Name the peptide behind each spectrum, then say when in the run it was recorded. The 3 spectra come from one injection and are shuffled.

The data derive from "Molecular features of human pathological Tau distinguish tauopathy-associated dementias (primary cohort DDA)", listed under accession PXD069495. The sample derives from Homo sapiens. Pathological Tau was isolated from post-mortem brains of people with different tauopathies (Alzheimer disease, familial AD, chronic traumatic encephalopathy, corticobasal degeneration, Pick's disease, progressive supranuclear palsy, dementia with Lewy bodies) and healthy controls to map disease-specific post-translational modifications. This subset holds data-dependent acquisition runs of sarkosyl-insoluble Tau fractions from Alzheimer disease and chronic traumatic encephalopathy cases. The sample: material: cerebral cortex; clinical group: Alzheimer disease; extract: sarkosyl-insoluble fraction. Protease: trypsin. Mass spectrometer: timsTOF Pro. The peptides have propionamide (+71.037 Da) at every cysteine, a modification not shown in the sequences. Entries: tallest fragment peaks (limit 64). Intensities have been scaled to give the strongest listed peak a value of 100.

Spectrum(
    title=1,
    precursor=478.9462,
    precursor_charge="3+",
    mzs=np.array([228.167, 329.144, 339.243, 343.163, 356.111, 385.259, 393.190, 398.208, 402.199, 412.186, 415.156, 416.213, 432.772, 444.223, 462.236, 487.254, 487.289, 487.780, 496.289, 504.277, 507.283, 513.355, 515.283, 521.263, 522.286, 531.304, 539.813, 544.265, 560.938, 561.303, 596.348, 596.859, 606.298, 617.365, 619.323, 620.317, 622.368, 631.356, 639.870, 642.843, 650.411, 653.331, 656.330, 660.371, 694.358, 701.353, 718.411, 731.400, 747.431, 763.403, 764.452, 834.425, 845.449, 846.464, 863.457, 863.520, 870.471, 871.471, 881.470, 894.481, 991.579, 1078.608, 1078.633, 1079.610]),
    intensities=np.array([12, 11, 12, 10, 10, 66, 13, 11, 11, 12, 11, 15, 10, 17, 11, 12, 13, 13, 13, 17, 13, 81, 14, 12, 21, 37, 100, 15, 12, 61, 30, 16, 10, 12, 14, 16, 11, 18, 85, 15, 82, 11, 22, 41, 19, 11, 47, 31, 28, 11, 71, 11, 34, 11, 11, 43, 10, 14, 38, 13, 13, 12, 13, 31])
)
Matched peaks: y3 +PLR = 385.259; y4 +K = 513.355; y5 +H = 650.411; y6 +N = 764.452; y7 +V = 863.520; y8 +Q = 991.579; y8++ = 496.289; y9 +S = 1078.608; y9++ = 539.813; y10++ +I = 596.348; y11++ +S = 639.870; y6-NH3 = 747.431; y8-NH3++ = 487.780; y9-NH3++ = 531.304; y11-NH3++ = 631.356; SISQ internal = 416.213
Best match: GVSISQVNHKPLR (confidence 99%)
Elution time: 22.5 minutes

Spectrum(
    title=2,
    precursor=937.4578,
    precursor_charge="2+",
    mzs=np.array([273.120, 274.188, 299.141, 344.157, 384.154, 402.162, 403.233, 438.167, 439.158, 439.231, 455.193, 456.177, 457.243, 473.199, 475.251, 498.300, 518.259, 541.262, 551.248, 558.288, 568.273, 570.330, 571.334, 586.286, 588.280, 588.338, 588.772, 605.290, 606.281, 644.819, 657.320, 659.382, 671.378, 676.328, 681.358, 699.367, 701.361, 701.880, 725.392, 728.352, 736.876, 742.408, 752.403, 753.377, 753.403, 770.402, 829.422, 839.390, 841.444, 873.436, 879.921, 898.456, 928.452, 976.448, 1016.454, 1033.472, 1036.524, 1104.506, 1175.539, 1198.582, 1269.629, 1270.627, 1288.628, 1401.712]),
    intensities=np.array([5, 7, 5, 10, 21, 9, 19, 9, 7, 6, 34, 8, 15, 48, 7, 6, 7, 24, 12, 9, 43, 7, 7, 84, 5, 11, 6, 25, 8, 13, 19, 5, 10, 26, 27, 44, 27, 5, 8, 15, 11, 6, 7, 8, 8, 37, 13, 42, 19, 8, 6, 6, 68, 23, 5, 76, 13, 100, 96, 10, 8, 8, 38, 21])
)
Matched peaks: y2 +VR = 274.188; y3 +E = 403.233; y4 +D = 518.259; y5 +S = 605.290; y6 +A = 676.328; y7 +Y = 839.390; y8 +H = 976.448; y9 +G = 1033.472; y10 +A = 1104.506; y11 +A = 1175.539; y11++ = 588.280; y12 +L = 1288.628; y12++ = 644.819; y13 +L = 1401.712; y13++ = 701.361; y14++ +A = 736.876; y16++ +GQ = 829.422; b4 = 402.162; b5 +A = 473.199; b6 +L = 586.286; b7 +L = 699.367; b8 +A = 770.402; b9 +A = 841.444; b10 +G = 898.456; b12 +HY = 1198.582; b13 +A = 1269.629; y9-NH3 = 1016.454; y12-H2O = 1270.627; b4-H2O = 384.154; b5-H2O = 455.193; b5-NH3 = 456.177; b6-H2O = 568.273; b7-H2O = 681.358; b8-H2O = 752.403; b8-NH3 = 753.377; a6 = 558.288; a7 = 671.378; a8 = 742.408; precursor-H2O++ = 928.452; SGQ internal = 273.120; SGQA internal = 344.157
Best match: ESGQALLAAGHYASDEVR (confidence 99%)
Elution time: 55.7 minutes

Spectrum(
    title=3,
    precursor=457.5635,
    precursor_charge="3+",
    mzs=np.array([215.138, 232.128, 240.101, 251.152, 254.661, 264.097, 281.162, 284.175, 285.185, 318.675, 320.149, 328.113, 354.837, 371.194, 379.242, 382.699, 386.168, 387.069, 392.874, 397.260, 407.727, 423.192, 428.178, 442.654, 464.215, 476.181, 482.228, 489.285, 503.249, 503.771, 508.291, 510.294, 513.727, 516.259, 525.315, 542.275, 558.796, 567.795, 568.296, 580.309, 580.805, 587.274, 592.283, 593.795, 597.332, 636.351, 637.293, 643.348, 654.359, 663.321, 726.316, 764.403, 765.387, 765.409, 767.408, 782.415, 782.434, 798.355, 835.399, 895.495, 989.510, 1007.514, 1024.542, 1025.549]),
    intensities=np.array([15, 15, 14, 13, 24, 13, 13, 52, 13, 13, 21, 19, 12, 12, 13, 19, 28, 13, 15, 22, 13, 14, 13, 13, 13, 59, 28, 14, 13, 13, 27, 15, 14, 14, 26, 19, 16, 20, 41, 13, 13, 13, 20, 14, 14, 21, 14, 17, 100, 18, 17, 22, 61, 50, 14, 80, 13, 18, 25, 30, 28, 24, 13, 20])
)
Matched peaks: y2 +HK = 284.175; y3 +L = 397.260; y4 +Q = 525.315; y5 +E = 654.359; y6 +Q = 782.415; y7 +I = 895.495; y8 +E = 1024.542; b4 = 476.181; y4-NH3 = 508.291; y5-H2O = 636.351; y5-H2O++ = 318.675; y6-H2O = 764.403; y6-NH3 = 765.387; y8-NH3 = 1007.514; y8-H2O++ = 503.771; y9-H2O++ = 567.795; y9-NH3++ = 568.296; LH internal = 251.152; QEI internal = 371.194; QEQ internal = 386.168
Best match: MSQEIQEQLHK (confidence 99%)
Elution time: 24.6 minutes